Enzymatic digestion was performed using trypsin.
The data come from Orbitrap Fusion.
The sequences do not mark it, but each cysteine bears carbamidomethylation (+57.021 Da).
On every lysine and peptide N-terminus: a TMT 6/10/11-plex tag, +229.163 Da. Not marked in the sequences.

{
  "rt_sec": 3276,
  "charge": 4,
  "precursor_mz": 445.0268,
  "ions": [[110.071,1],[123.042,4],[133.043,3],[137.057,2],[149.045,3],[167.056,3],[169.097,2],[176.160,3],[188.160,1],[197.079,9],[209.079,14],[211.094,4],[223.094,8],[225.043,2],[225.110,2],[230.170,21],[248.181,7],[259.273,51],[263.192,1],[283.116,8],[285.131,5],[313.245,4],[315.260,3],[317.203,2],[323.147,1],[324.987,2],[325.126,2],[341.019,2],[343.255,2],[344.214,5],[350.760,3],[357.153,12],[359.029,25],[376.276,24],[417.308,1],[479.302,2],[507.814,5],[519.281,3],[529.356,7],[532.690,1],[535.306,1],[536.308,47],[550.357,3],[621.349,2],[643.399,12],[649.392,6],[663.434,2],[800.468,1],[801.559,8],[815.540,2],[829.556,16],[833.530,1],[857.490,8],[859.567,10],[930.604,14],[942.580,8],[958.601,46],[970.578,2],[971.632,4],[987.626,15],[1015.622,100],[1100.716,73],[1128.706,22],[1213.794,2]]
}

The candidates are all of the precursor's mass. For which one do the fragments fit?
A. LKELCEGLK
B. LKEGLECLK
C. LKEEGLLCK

Which one? C, LKEEGLLCK. The matched b and y ions number 4 for A, 6 for B and 9 for C.

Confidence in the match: secure
Ion assignments:
133.043,Imm-C(cam)
230.170,tag ion
315.260,a1
343.255,b1
350.760,b2^2
376.276,y1
519.281,y2-NH3
536.308,y2
649.392,y3
801.559,a3
829.556,b3
930.604,a4
958.601,b4
987.626,a5
1015.622,b5
1100.716,a6
1128.706,b6